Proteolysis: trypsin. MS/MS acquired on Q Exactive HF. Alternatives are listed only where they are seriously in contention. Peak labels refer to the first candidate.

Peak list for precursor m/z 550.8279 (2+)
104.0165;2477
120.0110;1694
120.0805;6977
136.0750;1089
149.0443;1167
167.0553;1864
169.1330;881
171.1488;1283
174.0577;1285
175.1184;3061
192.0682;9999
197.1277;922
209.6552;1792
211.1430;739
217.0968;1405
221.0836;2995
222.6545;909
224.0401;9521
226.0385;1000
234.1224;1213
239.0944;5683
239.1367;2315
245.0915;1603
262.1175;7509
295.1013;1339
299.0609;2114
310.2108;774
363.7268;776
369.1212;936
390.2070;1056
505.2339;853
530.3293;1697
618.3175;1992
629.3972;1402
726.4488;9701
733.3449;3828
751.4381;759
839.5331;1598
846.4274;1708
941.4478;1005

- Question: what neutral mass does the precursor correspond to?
  By the relation M = (m/z − 1.00728) × 2, M is 1099.641 Da.

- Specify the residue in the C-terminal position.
  Residue: arginine (R).

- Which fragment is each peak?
  y1 (175.12); y4 (530.33); y5 (629.40); y6 (726.45); y6^2+ (363.73); y7 (839.53); b2 (262.12); b2-NH3 (245.09); a2 (234.12); internal LPV (310.21); imm. F (120.08)

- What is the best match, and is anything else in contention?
  FNLPVLIER 99%

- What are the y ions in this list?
  y1, y4, y5, y6 and y7.

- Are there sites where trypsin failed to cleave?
  Missed sites: 0.

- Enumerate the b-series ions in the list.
  b2.